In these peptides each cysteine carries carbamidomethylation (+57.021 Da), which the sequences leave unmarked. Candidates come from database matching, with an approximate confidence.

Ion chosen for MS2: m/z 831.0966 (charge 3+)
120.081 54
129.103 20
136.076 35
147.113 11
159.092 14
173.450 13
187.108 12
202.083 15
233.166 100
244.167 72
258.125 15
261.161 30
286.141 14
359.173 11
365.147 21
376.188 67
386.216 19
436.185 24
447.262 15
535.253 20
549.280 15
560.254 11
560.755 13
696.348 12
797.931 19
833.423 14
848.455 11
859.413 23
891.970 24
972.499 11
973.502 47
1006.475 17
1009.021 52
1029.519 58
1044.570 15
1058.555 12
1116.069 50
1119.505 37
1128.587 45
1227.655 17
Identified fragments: 147.113 (y1+), 244.167 (y2+), 797.931 (y13++), 848.455 (y14++), 891.970 (y15++), 973.502 (y16++), 1009.021 (y17++), 1058.555 (y18++), 1116.069 (y19++), 261.161 (b2+), 376.188 (b3+), 129.103 (y1-H2O+), 233.166 (a2+), 286.141 (int(DVA)), 120.081 (F immonium), 136.076 (Y immonium)
First choice: FIDVAYSTPNYLKEYQTTIPK, probability 90%
PTMs: none | Calculated monoisotopic mass: 2490.2682 Da | Error: -0.1 ppm | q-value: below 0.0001 | Observed mass: 2490.268 Da
Probably mixed in: SNYAVVGLYFYPNR (2+), giving 202.083 (b2+), 365.147 (b3+), 386.216 (y3+), 436.185 (b4+), 535.253 (b5+), 549.280 (y4+), 696.348 (y5+), 859.413 (y6+), 972.499 (y7+), 1029.519 (y8+), 1128.587 (y9+), 1227.655 (y10+)

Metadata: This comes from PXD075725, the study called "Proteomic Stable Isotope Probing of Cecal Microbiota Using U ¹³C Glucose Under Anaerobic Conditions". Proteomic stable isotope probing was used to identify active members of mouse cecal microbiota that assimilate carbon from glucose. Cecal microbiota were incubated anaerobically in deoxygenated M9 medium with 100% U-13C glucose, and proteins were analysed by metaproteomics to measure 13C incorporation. Conditions of this sample: organism: mouse cecal microbiota; treatment: 100% U-13C glucose labelling; medium: deoxygenated M9 medium with 0.3 g/L sodium thioglycolate; setting: anaerobic incubation. The peptides result from digestion with trypsin. Mass spectrometer Orbitrap Fusion Lumos, fragmentation HCD.